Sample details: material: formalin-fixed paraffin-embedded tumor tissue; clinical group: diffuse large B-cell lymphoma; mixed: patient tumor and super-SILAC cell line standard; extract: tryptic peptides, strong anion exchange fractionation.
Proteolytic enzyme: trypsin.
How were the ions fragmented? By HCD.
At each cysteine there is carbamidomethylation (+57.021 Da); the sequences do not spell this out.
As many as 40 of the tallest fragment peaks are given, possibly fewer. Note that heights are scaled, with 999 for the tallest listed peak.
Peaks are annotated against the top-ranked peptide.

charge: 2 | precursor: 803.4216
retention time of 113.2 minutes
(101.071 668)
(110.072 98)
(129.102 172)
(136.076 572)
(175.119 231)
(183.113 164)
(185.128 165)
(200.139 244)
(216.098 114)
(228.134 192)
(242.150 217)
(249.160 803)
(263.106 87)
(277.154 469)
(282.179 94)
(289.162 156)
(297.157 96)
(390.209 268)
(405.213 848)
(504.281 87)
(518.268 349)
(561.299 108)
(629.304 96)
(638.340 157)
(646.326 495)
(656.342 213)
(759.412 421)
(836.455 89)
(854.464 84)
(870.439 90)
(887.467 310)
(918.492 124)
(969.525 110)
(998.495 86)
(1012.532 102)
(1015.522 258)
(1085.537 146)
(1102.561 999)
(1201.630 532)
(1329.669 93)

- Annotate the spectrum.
  m/z 175.119: y(1) +R
m/z 289.162: y(2) +N
m/z 390.209: y(3) +T
m/z 518.268: y(4) +Q
m/z 646.326: y(5) +Q
m/z 759.412: y(6) +L
m/z 887.467: y(7) +Q
m/z 1015.522: y(8) +Q
m/z 1102.561: y(9) +S
m/z 1201.630: y(10) +V
m/z 277.154: b(2) +YL
m/z 405.213: b(3) +Q
m/z 504.281: b(4) +V
m/z 629.304: y(5)-NH3
m/z 870.439: y(7)-NH3
m/z 998.495: y(8)-NH3
m/z 1085.537: y(9)-NH3
m/z 656.342: y(11)-H2O^2+
m/z 249.160: a(2)
m/z 200.139: QV-CO internal
m/z 216.098: SQ internal
m/z 228.134: QV internal
m/z 242.150: LQ internal
m/z 101.071: Imm-Q
m/z 136.076: Imm-Y

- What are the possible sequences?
  YLQVSQQLQQTNR (99%)

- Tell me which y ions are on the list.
  y1, y2, y3, y4, y5, y6, y7, y8, y9 and y10.